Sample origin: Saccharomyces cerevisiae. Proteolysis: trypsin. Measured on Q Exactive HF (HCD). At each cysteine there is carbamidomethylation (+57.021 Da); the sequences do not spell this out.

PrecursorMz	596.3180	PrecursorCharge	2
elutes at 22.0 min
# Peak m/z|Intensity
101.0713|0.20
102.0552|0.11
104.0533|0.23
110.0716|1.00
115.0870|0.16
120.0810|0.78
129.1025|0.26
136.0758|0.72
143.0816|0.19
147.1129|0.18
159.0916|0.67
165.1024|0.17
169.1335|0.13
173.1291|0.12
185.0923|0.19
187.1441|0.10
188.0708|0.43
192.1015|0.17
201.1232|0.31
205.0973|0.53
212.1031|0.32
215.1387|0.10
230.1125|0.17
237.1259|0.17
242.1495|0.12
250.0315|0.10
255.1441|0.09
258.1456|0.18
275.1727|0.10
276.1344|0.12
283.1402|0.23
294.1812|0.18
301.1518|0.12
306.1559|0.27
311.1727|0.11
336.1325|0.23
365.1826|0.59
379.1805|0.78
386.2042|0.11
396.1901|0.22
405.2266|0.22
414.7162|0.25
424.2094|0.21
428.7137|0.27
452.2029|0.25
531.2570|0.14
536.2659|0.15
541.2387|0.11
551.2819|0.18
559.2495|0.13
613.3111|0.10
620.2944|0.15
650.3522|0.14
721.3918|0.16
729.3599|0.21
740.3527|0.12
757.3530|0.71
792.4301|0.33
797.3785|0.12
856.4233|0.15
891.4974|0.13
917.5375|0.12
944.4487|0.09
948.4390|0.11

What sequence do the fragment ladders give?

For the precursor at m/z 596.3180 in charge state 2+, the neutral mass is 1190.621 Da.

y ions, from the C-terminus, starting at water plus a proton (19.018):
y1 147.1129: +128.0951 = K
y2 275.1727: +128.0598 = Q
y4 551.2819: +276.1092 = possibly E + F
y5 650.3522: +99.0703 = V
y6 721.3918: +71.0396 = A
y7 792.4301: +71.0383 = A
y8 891.4974: +99.0673 = V
Remaining mass between the last y ion and MH+: 300.13 = possibly H + Y, or N + W

Here is the b series, read from the N-terminus and starting from a proton (1.007):
b2 143.0816: +142.0743 = a mass that would fit A + A
b3 230.1125: +87.0309 = S
b4 301.1518: +71.0393 = A

What the steps support is <gap 142.0743>SAVAAV<gap 276.1092>QK; they leave the rest open.

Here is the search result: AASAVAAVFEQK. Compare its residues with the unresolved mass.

AA weighs 142.074, for the gap of 142.0743.
FE weighs 276.111, for the gap of 276.1092.
Whole peptide: calculated 1190.630 Da, measured 1190.621.

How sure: 0.90
Identified fragments: 147.1129 = y1, 275.1727 = y2, 551.2819 = y4, 650.3522 = y5, 721.3918 = y6, 792.4301 = y7, 891.4974 = y8, 143.0816 = b2, 230.1125 = b3, 301.1518 = b4, 129.1025 = y1-H2O, 258.1456 = y2-NH3, 386.2042 = y3-H2O, 212.1031 = b3-H2O, 283.1402 = b4-H2O, 115.0870 = a2, 242.1495 = internal-AVA, 101.0713 = imm(Q), 102.0552 = imm(E), 120.0810 = imm(F)